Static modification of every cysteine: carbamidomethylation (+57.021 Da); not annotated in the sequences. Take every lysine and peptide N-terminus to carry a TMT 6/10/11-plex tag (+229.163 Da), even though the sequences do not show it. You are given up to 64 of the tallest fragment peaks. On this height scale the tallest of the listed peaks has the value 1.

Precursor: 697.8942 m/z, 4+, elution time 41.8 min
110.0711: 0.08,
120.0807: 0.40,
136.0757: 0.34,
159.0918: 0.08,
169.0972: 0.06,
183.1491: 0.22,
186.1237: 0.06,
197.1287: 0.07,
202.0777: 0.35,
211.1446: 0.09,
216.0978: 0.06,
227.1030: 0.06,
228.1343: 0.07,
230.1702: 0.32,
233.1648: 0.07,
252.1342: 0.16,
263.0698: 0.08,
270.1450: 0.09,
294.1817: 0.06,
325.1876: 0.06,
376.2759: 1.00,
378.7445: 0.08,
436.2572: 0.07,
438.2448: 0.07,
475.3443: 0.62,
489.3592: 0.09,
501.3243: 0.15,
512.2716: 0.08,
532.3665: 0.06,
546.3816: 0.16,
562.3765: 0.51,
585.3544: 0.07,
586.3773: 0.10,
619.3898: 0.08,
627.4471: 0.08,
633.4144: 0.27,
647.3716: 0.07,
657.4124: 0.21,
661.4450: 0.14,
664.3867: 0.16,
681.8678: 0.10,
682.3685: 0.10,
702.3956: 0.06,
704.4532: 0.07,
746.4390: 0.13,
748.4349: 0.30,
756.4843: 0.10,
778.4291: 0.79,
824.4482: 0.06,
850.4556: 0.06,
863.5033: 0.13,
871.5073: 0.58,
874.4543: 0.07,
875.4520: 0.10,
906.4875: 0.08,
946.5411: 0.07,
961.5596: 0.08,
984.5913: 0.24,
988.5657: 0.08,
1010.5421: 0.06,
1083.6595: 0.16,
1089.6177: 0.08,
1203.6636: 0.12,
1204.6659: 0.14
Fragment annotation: 136.0757 [imm Y], 230.1702 [cleaved tag], 252.1342 [internal PAT-H2O], 270.1450 [internal PAT], 325.1876 [internal NPI], 376.2759 [y1], 475.3443 [y2], 501.3243 [b3], 512.2716 [internal PATIE], 546.3816 [y3], 633.4144 [y4], 664.3867 [b4], 748.4349 [y5], 778.4291 [b5], 961.5596 [y7], 988.5657 [b7], 1089.6177 [b8], 1203.6636 [b9], 1204.6659 [b9 iso1]
Likeliest peptide: LGTYNPITNPATIELNVDSAVK [0.99]
Modifications: only the fixed ones
Molecular formula: C119[13C]8H208N28[15N]2O39
Calculated mass: 2787.5424 Da
Mass error: +1.9 ppm
Share of listed intensity explained: 47%
Cleavages seen: 12 of 21
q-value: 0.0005
Precursor neutral mass: 2787.548 Da

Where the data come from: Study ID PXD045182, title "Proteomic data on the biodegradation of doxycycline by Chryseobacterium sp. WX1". The material is from Chryseobacterium sp. P567. The sample: strain: WX1; material: cells; time: 24 h; medium: doxycycline degradation medium. Digestion enzyme: trypsin. Fragmentation was carried out by HCD, with Orbitrap Exploris 480 as the instrument.